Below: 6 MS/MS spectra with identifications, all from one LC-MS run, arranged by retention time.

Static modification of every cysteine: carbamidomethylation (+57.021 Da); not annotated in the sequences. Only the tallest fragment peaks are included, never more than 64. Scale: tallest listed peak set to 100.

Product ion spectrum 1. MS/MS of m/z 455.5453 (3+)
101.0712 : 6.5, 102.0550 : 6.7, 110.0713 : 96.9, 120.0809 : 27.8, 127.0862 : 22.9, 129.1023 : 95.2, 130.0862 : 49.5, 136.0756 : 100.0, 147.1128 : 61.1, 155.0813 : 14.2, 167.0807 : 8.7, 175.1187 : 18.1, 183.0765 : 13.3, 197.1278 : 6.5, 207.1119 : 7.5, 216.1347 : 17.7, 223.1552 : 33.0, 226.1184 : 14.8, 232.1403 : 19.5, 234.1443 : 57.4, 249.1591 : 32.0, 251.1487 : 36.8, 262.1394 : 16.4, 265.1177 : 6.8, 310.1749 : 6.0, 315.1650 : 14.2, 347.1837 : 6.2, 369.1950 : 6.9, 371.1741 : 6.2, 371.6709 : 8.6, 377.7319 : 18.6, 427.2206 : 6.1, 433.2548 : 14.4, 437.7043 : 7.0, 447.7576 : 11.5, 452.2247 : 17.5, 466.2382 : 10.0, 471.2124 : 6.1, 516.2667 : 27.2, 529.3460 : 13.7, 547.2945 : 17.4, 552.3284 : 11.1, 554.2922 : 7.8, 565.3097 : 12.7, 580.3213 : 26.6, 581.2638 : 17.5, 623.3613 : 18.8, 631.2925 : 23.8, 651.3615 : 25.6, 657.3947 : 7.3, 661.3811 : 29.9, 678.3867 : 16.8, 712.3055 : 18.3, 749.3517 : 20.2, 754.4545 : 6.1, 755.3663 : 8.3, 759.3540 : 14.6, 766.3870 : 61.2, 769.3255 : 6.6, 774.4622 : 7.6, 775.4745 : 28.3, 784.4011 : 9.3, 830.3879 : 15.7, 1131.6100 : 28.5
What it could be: {"LYEEAQDFHGR": "99%"}
Mods: none
Molecular formula: C60H85N17O20
Source protein: Dynein heavy chain at 16F (Dhc16F, Q9VWZ3)
Location: 653-663
Organism: Drosophila melanogaster
Fragment annotation:
Imm-Q 101.07
Imm-E 102.06
Imm-H 110.07
Imm-F 120.08
Imm-Y 136.08
y1 175.12
y2 232.14
a2 249.16
y3 369.20
y6-H2O²⁺ 371.17
y6-NH3²⁺ 371.67
y8-H2O²⁺ 471.21
y4 516.27
y5 631.29
y6 759.35
y7 830.39

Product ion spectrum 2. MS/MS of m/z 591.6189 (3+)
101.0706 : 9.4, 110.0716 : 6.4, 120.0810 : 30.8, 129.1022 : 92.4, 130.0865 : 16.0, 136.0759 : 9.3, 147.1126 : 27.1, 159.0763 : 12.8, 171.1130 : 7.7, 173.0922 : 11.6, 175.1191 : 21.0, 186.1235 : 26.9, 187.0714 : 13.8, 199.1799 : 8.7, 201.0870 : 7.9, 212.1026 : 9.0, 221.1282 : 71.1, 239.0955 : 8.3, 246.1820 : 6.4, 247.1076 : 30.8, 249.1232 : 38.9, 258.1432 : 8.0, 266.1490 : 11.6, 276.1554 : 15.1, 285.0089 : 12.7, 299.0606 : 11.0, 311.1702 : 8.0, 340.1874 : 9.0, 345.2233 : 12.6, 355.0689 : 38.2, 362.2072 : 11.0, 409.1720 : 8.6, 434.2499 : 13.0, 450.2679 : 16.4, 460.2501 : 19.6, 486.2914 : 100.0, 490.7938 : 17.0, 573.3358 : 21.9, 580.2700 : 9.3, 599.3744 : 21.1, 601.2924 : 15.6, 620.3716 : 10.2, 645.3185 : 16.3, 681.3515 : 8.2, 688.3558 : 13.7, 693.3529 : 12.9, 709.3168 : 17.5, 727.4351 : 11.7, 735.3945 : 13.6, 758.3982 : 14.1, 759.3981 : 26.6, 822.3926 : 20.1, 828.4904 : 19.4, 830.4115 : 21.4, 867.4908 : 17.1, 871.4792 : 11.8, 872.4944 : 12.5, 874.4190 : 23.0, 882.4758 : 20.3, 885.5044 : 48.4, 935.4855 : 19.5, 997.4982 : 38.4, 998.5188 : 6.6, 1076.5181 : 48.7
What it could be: {"AEADKHVDDVLFEER": "90%"}
Mods: none
Molecular formula: C76H117N21O28
Fragment annotation:
Imm-H 110.07
Imm-F 120.08
a2 173.09
y1 175.12
b2 201.09
b5-H2O²⁺ 249.12
y4 580.27
y5 693.35

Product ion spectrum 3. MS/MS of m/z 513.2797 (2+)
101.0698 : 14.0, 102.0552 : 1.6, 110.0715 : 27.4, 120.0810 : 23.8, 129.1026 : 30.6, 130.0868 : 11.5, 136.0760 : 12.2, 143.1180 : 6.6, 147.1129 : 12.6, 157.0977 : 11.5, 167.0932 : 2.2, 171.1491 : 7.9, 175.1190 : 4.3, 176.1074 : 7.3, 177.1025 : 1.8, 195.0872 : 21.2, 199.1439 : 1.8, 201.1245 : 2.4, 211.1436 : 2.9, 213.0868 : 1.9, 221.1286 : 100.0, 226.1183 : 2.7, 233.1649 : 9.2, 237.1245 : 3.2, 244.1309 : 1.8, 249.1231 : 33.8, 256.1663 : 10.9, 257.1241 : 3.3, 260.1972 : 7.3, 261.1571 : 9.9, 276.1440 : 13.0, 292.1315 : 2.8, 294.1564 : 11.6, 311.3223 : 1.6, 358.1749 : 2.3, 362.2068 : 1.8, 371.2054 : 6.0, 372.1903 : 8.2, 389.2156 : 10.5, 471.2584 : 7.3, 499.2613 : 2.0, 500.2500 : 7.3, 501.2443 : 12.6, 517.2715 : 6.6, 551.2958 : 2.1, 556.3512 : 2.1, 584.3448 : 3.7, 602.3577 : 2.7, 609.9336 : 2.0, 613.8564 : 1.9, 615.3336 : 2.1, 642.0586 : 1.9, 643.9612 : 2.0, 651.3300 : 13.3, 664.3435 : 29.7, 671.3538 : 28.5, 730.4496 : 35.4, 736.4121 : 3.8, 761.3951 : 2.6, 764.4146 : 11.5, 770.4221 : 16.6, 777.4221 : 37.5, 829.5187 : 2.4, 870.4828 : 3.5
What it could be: {"TFLFQQNK": "90%"}
Mods: none
Molecular formula: C48H72N12O13
Source protein: Coiled-coil domain-containing protein lobo (lobo, Q4V516)
Location: 624-631
Organism: Drosophila melanogaster
Fragment annotation:
Imm-Q 101.07
Imm-F 120.08
y1-H2O 129.10
y1-NH3 130.09
y1 147.11
a2 221.13
y2-NH3 244.13
b2 249.12
internal-QQ 257.12
y2 261.16
b3 362.21
y3-H2O 371.21
y3-NH3 372.19
y3 389.22
y4-H2O 499.26
y4-NH3 500.25
y4 517.27
y5 664.34
y6 777.42

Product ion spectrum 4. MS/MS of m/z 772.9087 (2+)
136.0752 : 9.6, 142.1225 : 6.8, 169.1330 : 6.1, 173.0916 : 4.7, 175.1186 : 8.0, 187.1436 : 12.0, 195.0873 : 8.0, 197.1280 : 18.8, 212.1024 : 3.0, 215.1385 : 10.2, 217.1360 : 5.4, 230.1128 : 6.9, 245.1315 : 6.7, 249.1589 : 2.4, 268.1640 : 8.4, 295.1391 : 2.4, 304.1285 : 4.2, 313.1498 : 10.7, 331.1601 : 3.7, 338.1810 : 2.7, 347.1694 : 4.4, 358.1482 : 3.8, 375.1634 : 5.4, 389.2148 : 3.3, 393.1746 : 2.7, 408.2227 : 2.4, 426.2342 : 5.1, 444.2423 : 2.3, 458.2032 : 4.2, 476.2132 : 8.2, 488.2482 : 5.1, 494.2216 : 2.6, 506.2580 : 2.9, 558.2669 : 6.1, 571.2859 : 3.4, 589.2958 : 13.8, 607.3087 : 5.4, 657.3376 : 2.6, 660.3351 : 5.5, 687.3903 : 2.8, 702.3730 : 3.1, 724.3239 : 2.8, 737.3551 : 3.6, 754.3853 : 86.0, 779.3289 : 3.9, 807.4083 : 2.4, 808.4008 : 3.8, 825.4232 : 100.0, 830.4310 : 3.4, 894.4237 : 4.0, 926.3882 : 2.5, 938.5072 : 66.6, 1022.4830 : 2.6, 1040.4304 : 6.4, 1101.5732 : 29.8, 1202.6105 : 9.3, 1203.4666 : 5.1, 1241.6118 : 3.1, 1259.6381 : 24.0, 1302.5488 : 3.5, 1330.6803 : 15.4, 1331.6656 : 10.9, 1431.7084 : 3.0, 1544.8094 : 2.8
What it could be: {"ITAGTYIAPVGYYR": "99%"}
Mods: none
Molecular formula: C73H109N17O20
Source protein: GH13165p (Rsph4a, Q9W1D3)
Location: 420-433
Organism: Drosophila melanogaster
Fragment annotation:
Imm-Y 136.08
internal-TA 173.09
y1 175.12
a2 187.14
b2-H2O 197.13
internal-TAG-H2O 212.10
b2 215.14
internal-TAG 230.11
b3-H2O 268.16
internal-TAGT 331.16
y2 338.18
internal-AGTY 393.17
b5-H2O 426.23
b5 444.24
y4 558.27
b6-H2O 589.30
b6 607.31
y5 657.34
b7-H2O 702.37
y6-NH3 737.36
y6 754.39
y7-NH3 808.40
y7 825.42
y8 938.51
y9 1101.57
y10 1202.61
y11-H2O 1241.61
y11 1259.64
y12 1330.68
y13 1431.71
precursor 1544.81

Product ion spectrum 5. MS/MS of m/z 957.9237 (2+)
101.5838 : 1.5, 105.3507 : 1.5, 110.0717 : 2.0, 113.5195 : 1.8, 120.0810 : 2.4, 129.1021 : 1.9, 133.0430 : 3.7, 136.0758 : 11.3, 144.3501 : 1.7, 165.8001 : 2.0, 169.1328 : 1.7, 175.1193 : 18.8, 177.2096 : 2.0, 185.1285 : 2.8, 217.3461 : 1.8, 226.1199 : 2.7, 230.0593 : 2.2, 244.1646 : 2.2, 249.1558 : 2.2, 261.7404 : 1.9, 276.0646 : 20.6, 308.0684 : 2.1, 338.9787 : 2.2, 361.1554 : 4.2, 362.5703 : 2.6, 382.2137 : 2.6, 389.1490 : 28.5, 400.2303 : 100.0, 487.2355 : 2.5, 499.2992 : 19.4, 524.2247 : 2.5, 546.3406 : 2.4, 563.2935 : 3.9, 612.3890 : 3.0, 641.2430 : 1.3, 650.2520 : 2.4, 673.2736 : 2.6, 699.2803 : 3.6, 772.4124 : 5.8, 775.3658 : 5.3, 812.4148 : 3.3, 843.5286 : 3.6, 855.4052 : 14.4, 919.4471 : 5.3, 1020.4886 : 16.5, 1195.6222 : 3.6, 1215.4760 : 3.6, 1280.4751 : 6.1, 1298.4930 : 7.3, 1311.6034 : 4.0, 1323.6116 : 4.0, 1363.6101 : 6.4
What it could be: {"CDLYDDLTM[+15.9949]CIVPQR": "99%"}
Mods: oxidation on M9
Molecular formula: C79H127N21O28S3
Source protein: MIP05510p (CG12973, Q9VP43)
Location: 84-98
Organism: Drosophila melanogaster
Fragment annotation:
a1 133.04
Imm-Y 136.08
y1 175.12
internal-PQ 226.12
b2 276.06
a3 361.16
b3 389.15
y3 400.23
y4 499.30
y5 612.39
y6 772.41
y7 919.45
y8 1020.49

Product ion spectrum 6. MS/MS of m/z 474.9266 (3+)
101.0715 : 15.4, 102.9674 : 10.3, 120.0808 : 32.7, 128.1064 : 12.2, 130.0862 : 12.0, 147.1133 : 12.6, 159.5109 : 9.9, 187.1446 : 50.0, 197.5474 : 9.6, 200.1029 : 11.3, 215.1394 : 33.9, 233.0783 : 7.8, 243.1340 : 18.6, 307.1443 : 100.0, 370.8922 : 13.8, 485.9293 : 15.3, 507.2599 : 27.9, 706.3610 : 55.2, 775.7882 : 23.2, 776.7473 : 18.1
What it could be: {"TLIEFIAQSICK": "90%"}
Mods: only the fixed ones
Molecular formula: C64H107N15O19S
Source protein: Cytosol aminopeptidase (S-Lap2, Q9VSM7)
Location: 533-544
Organism: Drosophila melanogaster
Fragment annotation:
Imm-Q 101.07
Imm-F 120.08
y1-NH3 130.09
y1 147.11
a2 187.14
internal-AQ 200.10
b2 215.14
internal-IE 243.13
y2 307.14
y4 507.26
y6 706.36

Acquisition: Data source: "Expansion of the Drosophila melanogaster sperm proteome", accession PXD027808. The sample was prepared from Drosophila melanogaster. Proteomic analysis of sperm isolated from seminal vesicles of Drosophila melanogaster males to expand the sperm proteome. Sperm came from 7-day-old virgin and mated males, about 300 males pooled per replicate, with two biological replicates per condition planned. The sample: strain: w1118; material: sperm from seminal vesicles; time: 7 days old; medium: cornmeal medium. The protein sample was treated with trypsin for digestion. Instrument = Q Exactive.